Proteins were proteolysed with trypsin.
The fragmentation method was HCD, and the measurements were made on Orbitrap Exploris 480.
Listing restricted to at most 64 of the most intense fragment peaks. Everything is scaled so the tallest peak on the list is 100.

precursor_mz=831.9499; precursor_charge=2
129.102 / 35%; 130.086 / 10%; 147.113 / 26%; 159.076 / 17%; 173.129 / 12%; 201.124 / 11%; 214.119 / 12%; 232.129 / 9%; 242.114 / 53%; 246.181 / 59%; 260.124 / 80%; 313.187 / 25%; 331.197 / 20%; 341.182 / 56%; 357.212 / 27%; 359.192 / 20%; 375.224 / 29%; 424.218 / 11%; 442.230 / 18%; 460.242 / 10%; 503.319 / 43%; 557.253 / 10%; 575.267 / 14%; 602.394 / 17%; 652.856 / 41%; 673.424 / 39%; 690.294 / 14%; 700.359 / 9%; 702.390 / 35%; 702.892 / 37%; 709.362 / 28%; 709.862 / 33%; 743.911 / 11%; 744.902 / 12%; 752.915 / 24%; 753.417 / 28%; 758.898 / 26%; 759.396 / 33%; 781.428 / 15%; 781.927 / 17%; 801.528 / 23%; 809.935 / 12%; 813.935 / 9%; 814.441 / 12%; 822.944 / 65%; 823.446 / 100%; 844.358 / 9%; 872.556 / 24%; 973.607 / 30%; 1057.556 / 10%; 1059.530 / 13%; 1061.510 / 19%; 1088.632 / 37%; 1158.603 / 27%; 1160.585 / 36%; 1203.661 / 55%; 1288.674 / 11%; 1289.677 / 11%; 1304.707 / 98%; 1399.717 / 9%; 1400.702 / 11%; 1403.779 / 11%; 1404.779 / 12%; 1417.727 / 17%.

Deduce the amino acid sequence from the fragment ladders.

From precursor m/z 831.9499 and charge 2+, the neutral mass comes to 1661.885 Da.

The y-ion series, read from the C-terminus, with a start of 19.018 (water plus a proton):
y1 147.113: +128.095 = K
y2 246.181: +99.068 = V
y3 375.224: +129.043 = E
y4 503.319: +128.095 = K
y6 673.424: +170.105 = a gap that may be A + V, or G + L/I (this step gives no order)
y8 872.556: +199.132 = a gap that may be A + K (this step gives no order)
y9 973.607: +101.051 = T
y10 1088.632: +115.025 = D
y11 1203.661: +115.029 = D
y12 1304.707: +101.046 = T
y13 1403.779: +99.072 = V
Intact peptide (MH+) less the final y ion: 259.11 = a gap that may be C + R, or M + Q (this step gives no order)

b ladder from the N-terminus, baseline proton = 1.007:
b2 159.076: +158.069 = a gap that may be A + S, or G + T (this step gives no order)
b3 260.124: +101.048 = T
b4 359.192: +99.068 = V
b5 460.242: +101.050 = T
b6 575.267: +115.025 = D
b7 690.294: +115.027 = D
b? 1061.510: +371.216 = residues left unassigned
b? 1160.585: +99.075 = V
b? 1288.674: +128.089 = K
b? 1417.727: +129.053 = E
End of the b ladder to MH+ - H2O: 227.15 = a gap that may be A + R, or K + V (this step gives no order)

The complement of y 673.424 lies 71.03 from b 1061.510: A

These singly charged ions give only part of the sequence: [158.069 Da]TVTDDT[199.132 Da]AVKEVK.

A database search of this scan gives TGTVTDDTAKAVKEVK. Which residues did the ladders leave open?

TG accounts for the 158.069 gap (calc. 158.069).
AK accounts for the 199.132 gap (calc. 199.132).
The peptide's calculated mass is 1661.884 Da.

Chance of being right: 99%
Assignments: 147.113: y1 +K | 246.181: y2 +V | 375.224: y3 +E | 503.319: y4 +K | 673.424: y6 +AV | 872.556: y8 +AK | 973.607: y9 +T | 1088.632: y10 +D | 1203.661: y11 +D | 1304.707: y12 +T | 652.856: y12++ | 1403.779: y13 +V | 702.390: y13++ | 752.915: y14++ +T | 781.428: y15++ +G | 159.076: b2 +TG | 260.124: b3 +T | 359.192: b4 +V | 460.242: b5 +T | 575.267: b6 +D | 690.294: b7 +D | 1061.510: b11 | 1160.585: b12 +V | 1288.674: b13 +K | 1417.727: b14 +E | 709.362: b14++ | 758.898: b15++ +V | 129.102: y1-H2O | 130.086: y1-NH3 | 357.212: y3-H2O | 743.911: y14-H2O++ | 242.114: b3-H2O | 341.182: b4-H2O | 442.230: b5-H2O | 557.253: b6-H2O | 1399.717: b14-H2O | 1400.702: b14-NH3 | 700.359: b14-H2O++ | 232.129: a3 | 331.197: a4 | 822.944: precursor-H2O++ | 173.129: internal-TV-CO | 201.124: internal-TV | 702.892: y13++ iso1 | 709.862: b14++ iso1 | 753.417: y14++ iso1 | 759.396: b15++ iso1 | 781.927: y15++ iso1 | 823.446: precursor-H2O++ iso1 | 1289.677: b13 iso1 | 1404.779: y13 iso1